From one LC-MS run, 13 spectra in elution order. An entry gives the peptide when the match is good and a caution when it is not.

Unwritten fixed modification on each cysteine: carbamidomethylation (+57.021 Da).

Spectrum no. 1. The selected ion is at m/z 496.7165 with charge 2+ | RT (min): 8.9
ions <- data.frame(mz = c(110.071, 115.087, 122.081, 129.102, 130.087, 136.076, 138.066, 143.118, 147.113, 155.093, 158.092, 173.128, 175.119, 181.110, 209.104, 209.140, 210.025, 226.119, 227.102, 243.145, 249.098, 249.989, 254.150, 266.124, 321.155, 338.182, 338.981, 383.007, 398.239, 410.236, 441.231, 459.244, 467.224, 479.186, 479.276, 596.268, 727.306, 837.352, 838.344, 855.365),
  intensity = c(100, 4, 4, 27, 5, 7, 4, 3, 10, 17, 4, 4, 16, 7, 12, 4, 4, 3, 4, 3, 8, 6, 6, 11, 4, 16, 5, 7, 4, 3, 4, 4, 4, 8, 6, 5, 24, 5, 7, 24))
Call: HQMEEYR
Confidence: 99%
Close rivals: n/a
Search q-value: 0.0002 | Order not shown by the fragments: none
Fragment annotation: 110.071: H immonium | 136.076: Y immonium | 158.092: y1-NH3 | 175.119: y1 | 249.098: b2-NH3 | 266.124: b2 | 321.155: y2-NH3 | 338.182: y2 | 467.224: y3 | 596.268: y4 | 727.306: y5 | 837.352: y6-H2O | 838.344: y6-NH3 | 855.365: y6

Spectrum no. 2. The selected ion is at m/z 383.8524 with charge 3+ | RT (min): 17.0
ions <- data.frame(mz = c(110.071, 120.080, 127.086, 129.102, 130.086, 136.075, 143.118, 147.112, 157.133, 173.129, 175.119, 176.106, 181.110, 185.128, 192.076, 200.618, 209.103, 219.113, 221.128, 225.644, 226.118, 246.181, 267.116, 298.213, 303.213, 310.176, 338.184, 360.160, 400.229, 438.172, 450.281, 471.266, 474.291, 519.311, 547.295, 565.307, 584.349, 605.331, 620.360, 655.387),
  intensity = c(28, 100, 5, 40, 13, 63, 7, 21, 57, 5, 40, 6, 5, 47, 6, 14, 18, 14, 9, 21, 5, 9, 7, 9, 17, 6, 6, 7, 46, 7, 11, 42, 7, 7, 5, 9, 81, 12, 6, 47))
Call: AHNDFDFKR
Confidence: 99%
Close rivals: n/a
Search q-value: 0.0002 | Order not shown by the fragments: A1-H2, N3-D4
Fragment annotation: 110.071: H immonium | 120.080: F immonium | 175.119: y1 | 181.110: a2 | 209.103: b2 | 225.644: y3²⁺ | 303.213: y2 | 438.172: b4 | 450.281: y3 | 547.295: y4-H2O | 565.307: y4

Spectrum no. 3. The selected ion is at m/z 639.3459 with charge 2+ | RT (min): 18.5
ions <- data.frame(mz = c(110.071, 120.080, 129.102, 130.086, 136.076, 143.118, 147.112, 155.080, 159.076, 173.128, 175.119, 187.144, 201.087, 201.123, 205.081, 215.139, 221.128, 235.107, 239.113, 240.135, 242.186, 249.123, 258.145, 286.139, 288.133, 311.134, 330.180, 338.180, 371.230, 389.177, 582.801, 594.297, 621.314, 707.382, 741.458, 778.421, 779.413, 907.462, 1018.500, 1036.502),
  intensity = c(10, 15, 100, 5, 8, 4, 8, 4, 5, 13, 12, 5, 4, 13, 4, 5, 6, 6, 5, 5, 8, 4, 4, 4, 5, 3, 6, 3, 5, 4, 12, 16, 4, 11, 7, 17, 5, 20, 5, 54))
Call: LKEEALGYQAR
Confidence: 99%
Close rivals: n/a
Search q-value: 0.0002 | Order not shown by the fragments: G7-A10
Fragment annotation: 136.076: Y immonium | 175.119: y1 | 242.186: b2 | 371.230: b3 | 582.801: y10²⁺ | 594.297: y5 | 707.382: y6 | 778.421: y7 | 907.462: y8 | 1018.500: y9-H2O | 1036.502: y9

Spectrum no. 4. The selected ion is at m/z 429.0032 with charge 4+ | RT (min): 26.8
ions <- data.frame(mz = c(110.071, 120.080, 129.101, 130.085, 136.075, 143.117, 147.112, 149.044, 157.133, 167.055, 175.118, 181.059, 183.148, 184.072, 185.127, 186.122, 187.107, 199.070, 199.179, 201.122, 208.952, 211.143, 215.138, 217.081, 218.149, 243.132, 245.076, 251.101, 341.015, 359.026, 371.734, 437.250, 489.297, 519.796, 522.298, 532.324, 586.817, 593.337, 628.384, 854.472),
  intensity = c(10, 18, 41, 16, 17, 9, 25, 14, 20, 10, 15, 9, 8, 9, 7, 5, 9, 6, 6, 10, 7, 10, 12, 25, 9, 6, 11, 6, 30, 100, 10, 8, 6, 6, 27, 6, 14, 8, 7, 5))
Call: VDGSVGKLQADKIAALK
Confidence: 60%
Close rivals: n/a
Fragment annotation: 129.101: y1-H2O | 130.085: y1-NH3 | 147.112: y1 | 187.107: a2 | 628.384: y12²⁺

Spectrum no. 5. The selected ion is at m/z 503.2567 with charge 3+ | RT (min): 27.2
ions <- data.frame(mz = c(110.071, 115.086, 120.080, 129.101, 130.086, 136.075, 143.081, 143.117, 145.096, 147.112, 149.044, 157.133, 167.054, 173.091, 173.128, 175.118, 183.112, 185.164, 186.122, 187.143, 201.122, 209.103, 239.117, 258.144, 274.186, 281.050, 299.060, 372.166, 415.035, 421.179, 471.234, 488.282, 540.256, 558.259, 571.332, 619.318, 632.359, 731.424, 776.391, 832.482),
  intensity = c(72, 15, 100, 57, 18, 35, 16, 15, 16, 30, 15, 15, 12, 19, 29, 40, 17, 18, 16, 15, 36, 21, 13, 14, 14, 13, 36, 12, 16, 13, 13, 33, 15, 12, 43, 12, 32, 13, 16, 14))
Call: HAYVSFDTVAAAQK
Confidence: 90%
Close rivals: n/a
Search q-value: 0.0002 | Order not shown by the fragments: H1-A2, F6-V9, A10-Q13
Fragment annotation: 110.071: H immonium | 120.080: F immonium | 129.101: y1-H2O | 130.086: y1-NH3 | 136.075: Y immonium | 147.112: y1 | 209.103: b2 | 258.144: y2-NH3 | 372.166: b3 | 471.234: b4 | 488.282: y5 | 540.256: b5-H2O | 558.259: b5

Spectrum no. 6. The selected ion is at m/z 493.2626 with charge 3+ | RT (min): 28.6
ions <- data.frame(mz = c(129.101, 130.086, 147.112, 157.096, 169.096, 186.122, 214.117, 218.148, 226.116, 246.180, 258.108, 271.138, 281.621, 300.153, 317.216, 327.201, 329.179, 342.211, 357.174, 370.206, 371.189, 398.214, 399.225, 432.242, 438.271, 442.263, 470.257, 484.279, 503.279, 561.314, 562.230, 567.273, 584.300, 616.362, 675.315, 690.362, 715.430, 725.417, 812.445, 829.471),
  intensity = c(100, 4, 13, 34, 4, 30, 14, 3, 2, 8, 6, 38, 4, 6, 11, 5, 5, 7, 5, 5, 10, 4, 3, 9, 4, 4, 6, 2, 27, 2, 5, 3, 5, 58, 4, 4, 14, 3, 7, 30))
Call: THHADLIETIEAK
Confidence: 90%
Close rivals: n/a
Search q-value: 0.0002 | Order not shown by the fragments: T1-D5, T9-E11
Fragment annotation: 129.101: y1-H2O | 130.086: y1-NH3 | 147.112: y1 | 218.148: y2 | 281.621: b5²⁺ | 329.179: y3-H2O | 442.263: y4-H2O | 561.314: y5 | 562.230: b5 | 675.315: b6 | 690.362: y6
Probable second peptide in the scan: GVNVLADAVK [z=2] - 157.096: b2 | 246.180: y2 | 271.138: b3 | 317.216: y3 | 370.206: b4 | 432.242: y4 | 503.279: y5 | 616.362: y6 | 715.430: y7 | 829.471: y8

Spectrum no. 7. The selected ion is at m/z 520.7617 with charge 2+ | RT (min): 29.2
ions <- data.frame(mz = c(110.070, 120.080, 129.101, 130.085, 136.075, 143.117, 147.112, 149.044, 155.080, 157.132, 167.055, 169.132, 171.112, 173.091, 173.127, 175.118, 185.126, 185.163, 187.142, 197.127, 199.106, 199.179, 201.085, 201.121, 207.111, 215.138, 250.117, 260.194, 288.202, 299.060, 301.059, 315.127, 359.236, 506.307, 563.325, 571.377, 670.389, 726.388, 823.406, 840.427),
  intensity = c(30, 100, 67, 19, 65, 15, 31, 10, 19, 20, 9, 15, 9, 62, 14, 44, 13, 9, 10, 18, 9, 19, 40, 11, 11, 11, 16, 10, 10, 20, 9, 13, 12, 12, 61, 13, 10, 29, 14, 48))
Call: AENYGFAIR
Confidence: 99%
Close rivals: n/a
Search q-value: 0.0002 | Order not shown by the fragments: A1-E2
Fragment annotation: 120.080: F immonium | 136.075: Y immonium | 157.132: internal-AI-CO | 173.091: a2 | 175.118: y1 | 185.126: internal-AI | 201.085: b2 | 288.202: y2 | 315.127: b3 | 359.236: y3 | 506.307: y4 | 563.325: y5 | 726.388: y6 | 823.406: y7-NH3 | 840.427: y7

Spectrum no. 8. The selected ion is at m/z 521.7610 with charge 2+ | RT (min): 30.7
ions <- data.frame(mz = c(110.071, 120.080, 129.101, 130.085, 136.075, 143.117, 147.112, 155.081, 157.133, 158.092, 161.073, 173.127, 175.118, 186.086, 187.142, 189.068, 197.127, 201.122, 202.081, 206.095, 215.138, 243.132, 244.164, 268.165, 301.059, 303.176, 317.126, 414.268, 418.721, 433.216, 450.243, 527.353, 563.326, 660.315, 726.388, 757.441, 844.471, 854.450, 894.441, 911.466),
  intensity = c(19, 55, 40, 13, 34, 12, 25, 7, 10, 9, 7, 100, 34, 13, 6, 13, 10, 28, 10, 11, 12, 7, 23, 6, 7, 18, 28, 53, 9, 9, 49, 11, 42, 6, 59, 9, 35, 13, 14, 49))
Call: MGQYIFGAR
Confidence: 99%
Close rivals: n/a
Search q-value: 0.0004 | Order not shown by the fragments: G7-A8
Fragment annotation: 120.080: F immonium | 136.075: Y immonium | 158.092: y1-NH3 | 161.073: a2 | 175.118: y1 | 186.086: internal-GQ | 189.068: b2 | 303.176: y3 | 317.126: b3 | 433.216: y4-NH3 | 450.243: y4 | 563.326: y5 | 726.388: y6 | 854.450: y7 | 894.441: y8-NH3 | 911.466: y8

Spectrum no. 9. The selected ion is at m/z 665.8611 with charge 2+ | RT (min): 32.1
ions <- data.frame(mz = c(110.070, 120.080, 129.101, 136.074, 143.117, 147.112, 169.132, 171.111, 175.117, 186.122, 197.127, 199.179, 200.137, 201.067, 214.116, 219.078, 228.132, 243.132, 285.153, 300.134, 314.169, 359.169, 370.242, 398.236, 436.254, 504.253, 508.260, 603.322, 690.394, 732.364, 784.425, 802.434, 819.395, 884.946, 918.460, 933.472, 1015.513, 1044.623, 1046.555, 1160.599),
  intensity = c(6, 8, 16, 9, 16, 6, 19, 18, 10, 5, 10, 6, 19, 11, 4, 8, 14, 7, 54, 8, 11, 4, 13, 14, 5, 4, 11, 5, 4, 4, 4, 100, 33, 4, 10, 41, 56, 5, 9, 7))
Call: AVNIMPSTLASAR
Confidence: 90%
Close rivals: n/a
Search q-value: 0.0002 | Order not shown by the fragments: A1-V2, P6-A12
Fragment annotation: 143.117: a2 | 171.111: b2 | 175.117: y1 | 186.122: internal-VN-CO | 200.137: internal-NI-CO | 214.116: internal-VN | 228.132: internal-NI | 285.153: b3 | 359.169: internal-NIM | 370.242: a4 | 398.236: b4 | 784.425: y8-H2O | 802.434: y8 | 933.472: y9 | 1046.555: y10 | 1160.599: y11
Probable second peptide in the scan: MSVPVSEVMTPR [z=2] - 219.078: b2 | 504.253: y4 | 603.322: y5 | 732.364: y6 | 819.395: y7 | 918.460: y8 | 1015.513: y9

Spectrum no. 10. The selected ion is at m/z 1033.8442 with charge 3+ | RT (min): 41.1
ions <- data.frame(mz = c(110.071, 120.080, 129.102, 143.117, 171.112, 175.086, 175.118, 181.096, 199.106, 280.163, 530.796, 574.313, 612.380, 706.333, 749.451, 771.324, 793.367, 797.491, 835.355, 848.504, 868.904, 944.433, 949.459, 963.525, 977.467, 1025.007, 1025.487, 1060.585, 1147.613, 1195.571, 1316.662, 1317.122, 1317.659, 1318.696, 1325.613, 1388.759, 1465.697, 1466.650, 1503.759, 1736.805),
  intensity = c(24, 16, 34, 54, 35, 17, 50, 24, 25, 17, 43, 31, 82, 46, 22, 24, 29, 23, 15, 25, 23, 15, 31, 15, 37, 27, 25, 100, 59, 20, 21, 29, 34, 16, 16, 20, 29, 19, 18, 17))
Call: AVPTVGWCCHLDTVDAGLSPDVHPQVIR
Confidence: 90%
Close rivals: n/a
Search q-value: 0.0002 | Order not shown by the fragments: A1-V2, P3-D15, A16-L18, V22-H23, P24-I27
Fragment annotation: 110.071: H immonium | 143.117: a2 | 171.112: b2 | 175.118: y1 | 181.096: internal-PT-H2O | 199.106: internal-PT | 530.796: y9²⁺ | 574.313: y10²⁺ | 612.380: y5 | 848.504: y7 | 963.525: y8 | 1060.585: y9 | 1147.613: y10 | 1388.759: y13

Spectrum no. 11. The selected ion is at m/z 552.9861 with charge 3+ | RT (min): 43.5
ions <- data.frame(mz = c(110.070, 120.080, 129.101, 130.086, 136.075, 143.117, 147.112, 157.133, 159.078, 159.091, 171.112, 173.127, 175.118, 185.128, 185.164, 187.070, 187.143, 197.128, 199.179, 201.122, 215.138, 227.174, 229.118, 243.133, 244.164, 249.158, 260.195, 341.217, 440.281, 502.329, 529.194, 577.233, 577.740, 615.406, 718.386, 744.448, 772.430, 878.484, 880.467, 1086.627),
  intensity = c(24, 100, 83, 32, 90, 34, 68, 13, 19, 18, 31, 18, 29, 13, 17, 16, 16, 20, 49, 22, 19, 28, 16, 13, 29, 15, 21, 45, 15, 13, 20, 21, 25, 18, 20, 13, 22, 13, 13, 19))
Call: LGGETLDEKVELLIK
Confidence: 99%
Close rivals: n/a
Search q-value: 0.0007 | Order not shown by the fragments: G3-L6, D7-V10, E11-L12
Fragment annotation: 129.101: y1-H2O | 130.086: y1-NH3 | 143.117: a2 | 147.112: y1 | 171.112: b2 | 187.143: y3²⁺ | 260.195: y2 | 615.406: y5 | 772.430: y14²⁺ | 1086.627: y9

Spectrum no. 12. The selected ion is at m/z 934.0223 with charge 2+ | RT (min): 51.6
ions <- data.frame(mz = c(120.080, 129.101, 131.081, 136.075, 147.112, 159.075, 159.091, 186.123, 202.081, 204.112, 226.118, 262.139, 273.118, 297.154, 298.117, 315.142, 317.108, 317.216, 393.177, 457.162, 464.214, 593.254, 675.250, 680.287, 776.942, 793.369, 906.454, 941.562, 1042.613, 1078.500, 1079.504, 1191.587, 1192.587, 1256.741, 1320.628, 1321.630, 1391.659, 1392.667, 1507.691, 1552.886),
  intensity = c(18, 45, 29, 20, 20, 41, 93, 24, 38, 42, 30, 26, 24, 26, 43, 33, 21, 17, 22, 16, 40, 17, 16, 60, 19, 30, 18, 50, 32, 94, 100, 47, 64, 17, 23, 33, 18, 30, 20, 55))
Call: WQPGAATLTPSLDLVGKI
Confidence: 90%
Close rivals: n/a
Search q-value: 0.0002 | Order not shown by the fragments: W1-Q2, P3-A6, T7-L8, P10-V15, G16-I18
Fragment annotation: 159.091: W immonium | 226.118: internal-PGA | 297.154: internal-PGAA | 298.117: b2-NH3 | 315.142: b2 | 317.216: y3 | 776.942: y16²⁺ | 941.562: y9 | 1042.613: y10 | 1256.741: y12 | 1321.630: b13-NH3 | 1552.886: y16

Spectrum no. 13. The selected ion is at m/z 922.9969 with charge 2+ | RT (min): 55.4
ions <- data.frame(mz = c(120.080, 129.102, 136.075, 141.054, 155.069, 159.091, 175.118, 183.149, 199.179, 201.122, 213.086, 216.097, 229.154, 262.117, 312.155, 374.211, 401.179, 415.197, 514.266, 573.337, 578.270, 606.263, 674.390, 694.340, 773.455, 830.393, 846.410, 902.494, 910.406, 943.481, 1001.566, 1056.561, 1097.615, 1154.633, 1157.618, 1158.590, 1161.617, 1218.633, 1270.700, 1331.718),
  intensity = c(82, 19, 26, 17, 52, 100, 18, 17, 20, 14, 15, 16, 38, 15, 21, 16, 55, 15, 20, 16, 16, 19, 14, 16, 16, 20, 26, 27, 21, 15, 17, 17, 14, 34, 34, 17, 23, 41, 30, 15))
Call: VDWLIGPASLVTALDM[+15.9949]K
Confidence: 90%
Close rivals: n/a
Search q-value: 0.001 | Order not shown by the fragments: V1-W3, P7-V11, T12-K17
Fragment annotation: 129.102: y1-H2O | 159.091: W immonium | 401.179: b3 | 415.197: internal-DWL | 514.266: b4 | 694.340: y6 | 1097.615: y11-CH4SO | 1154.633: y12-CH4SO | 1161.617: y11 | 1218.633: y12 | 1331.718: y13

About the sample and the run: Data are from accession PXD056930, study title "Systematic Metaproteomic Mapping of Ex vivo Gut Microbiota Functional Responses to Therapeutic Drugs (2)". Conditions of this sample: organism: human gut metagenome; material: feces (ex vivo cultured gut microbiota). Protein digestion was performed with trypsin. MS instrument: Orbitrap Exploris 480 | fragmentation: HCD.